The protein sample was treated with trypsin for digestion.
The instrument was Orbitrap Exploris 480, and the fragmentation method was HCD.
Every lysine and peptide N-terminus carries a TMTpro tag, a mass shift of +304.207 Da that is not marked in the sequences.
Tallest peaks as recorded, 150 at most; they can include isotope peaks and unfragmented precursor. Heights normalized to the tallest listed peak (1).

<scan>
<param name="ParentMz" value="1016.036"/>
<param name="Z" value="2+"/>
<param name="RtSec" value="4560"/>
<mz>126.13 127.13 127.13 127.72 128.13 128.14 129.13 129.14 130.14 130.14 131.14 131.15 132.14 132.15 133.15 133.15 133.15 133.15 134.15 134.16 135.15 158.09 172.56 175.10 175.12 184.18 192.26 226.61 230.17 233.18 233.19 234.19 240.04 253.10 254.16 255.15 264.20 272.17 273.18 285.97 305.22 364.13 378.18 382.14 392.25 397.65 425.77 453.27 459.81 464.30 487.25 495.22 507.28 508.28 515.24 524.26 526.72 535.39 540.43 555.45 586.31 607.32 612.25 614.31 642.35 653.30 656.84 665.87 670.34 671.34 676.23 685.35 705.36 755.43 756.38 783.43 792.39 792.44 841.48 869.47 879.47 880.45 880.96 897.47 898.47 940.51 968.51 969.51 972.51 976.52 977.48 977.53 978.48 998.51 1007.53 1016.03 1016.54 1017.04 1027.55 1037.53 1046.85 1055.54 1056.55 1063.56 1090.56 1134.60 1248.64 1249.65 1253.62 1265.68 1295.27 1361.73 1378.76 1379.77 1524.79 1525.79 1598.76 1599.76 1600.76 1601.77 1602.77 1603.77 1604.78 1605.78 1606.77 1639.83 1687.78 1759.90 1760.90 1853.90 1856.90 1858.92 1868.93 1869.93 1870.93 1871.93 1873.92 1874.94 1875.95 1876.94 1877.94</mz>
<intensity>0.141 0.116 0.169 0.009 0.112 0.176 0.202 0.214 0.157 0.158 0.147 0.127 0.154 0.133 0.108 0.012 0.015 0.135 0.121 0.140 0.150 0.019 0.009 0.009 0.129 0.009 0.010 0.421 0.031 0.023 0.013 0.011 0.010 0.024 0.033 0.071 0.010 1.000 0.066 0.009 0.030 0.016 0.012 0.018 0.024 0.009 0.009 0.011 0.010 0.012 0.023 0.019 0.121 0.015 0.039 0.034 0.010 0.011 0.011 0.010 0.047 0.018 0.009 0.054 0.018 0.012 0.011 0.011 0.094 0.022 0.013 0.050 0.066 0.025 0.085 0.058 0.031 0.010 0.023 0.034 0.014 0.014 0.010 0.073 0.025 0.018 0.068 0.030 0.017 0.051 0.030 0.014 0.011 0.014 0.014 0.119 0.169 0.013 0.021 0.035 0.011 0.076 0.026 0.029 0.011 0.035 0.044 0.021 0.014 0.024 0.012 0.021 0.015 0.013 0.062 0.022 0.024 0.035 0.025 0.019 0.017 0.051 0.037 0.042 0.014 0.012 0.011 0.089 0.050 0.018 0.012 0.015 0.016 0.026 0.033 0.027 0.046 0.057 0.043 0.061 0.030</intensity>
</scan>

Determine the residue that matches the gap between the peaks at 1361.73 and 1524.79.
The gap comes to 163.06. The residue that fits is tyrosine (Y), residue mass 163.06.

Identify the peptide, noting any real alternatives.
SDYINASPIIEHDPR, high, 99%

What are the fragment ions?
126.13  reporter
127.13  reporter
127.13  reporter
128.13  reporter
128.14  reporter
129.13  reporter
129.14  reporter
130.14  reporter
130.14  reporter
131.14  reporter
131.15  reporter
132.14  reporter
132.15  reporter
133.15  reporter
133.15  reporter
133.15  reporter
133.15  reporter
134.15  reporter
134.16  reporter
135.15  reporter
158.09  y1-NH3
175.12  y1
253.10  int. HD
254.16  y2-H2O
255.15  y2-NH3
272.17  y2
273.18  y2 M+1
305.22  whole tag
364.13  int. EHD-H2O
382.14  int. EHD
392.25  b1
453.27  int. PIIE
495.22  int. IEHD
507.28  b2
508.28  b2 M+1
524.26  y4
642.35  a3
653.30  y5
670.34  b3
671.34  b3 M+1
705.36  int. PIIEHD
755.43  a4
783.43  b4
869.47  a5
879.47  y7
880.45  b13++
880.96  b13++ M+1
897.47  b5
898.47  b5 M+1
940.51  a6
968.51  b6
969.51  b6 M+1
976.52  y8
977.53  y8 M+1
1007.53  p-NH3++
1016.03  p++
1016.54  p++ M+1
1017.04  p++ M+2
1027.55  a7
1037.53  b7-H2O
1055.54  b7
1056.55  b7 M+1
1063.56  y9
1134.60  y10
1248.64  y11
1249.65  y11 M+1
1265.68  b9
1361.73  y12
1378.76  b10
1379.77  b10 M+1
1524.79  y13
1525.79  y13 M+1
1639.83  y14
1759.90  b13
1760.90  b13 M+1

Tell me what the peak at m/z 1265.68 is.
Ion: b9. m/z: 1265.68. Corresponds to the first 9 residues (SDYINASPI), charge 1+.